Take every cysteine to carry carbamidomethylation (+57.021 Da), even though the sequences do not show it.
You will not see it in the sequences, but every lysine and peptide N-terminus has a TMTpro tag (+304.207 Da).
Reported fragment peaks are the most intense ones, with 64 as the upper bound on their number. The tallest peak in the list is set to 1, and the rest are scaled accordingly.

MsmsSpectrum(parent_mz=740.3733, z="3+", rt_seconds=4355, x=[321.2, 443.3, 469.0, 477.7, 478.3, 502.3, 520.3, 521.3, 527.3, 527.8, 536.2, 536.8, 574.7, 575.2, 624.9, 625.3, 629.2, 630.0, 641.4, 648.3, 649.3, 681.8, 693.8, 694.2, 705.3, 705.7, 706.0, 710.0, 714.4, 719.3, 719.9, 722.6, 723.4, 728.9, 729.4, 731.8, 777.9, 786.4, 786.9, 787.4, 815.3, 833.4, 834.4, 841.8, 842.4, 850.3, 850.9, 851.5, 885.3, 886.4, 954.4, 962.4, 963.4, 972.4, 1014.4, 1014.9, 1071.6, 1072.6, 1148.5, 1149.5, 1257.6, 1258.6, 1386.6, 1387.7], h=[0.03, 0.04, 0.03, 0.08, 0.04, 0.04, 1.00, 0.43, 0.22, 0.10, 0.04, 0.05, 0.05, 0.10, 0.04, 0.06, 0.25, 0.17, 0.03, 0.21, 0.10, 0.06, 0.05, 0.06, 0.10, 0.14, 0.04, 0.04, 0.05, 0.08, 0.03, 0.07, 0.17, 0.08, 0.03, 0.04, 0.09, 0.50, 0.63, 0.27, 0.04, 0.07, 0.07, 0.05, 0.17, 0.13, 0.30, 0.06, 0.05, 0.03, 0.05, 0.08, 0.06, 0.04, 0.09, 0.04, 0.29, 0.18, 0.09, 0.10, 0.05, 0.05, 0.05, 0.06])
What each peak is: y4 at 520.3, b12++ at 786.9, y4 isotope at 521.3, b13++ at 850.9, b8 at 1071.6, b9++ at 629.2, a2 or b8-H2O++ at 527.3, y5 at 648.3, b8 isotope at 1072.6, y5 isotope at 649.3, y9++ at 575.2, y9 at 1148.5, y8 at 962.4, y6 at 719.3, y7 at 833.4, y12-H2O at 1387.7, y8 isotope at 963.4, b6 at 885.3, b9 at 1257.6, b7-H2O at 954.4, b10 at 1386.6, y4-H2O at 502.3, b7 at 972.4, b8++ at 536.2, y7-H2O at 815.3, y13++ at 731.8, b6 isotope at 886.4
Best match: YSTTGASVWENAQPTFR
Confidence: 99%
Modified residues: only the fixed ones
Elemental formula: C93[13C]7H148N24[15N]2O31
Calculated mass: 2218.0979 Da
Precursor error: +0.1 ppm
Explained intensity: 58%
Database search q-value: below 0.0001
Residues whose order the peaks leave open: Y1-T4, G5-A6, P14-R17

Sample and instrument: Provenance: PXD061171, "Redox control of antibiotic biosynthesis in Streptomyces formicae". Source organism: Streptomyces formicae. Conditions of this sample: material: whole-cell biomass; medium: SFM agar; time: 5 days growth. Proteins were proteolysed with trypsin. Instrument: Orbitrap Eclipse (fragmentation by CID). Low-resolution MS/MS; allow 0.5 m/z on fragment masses.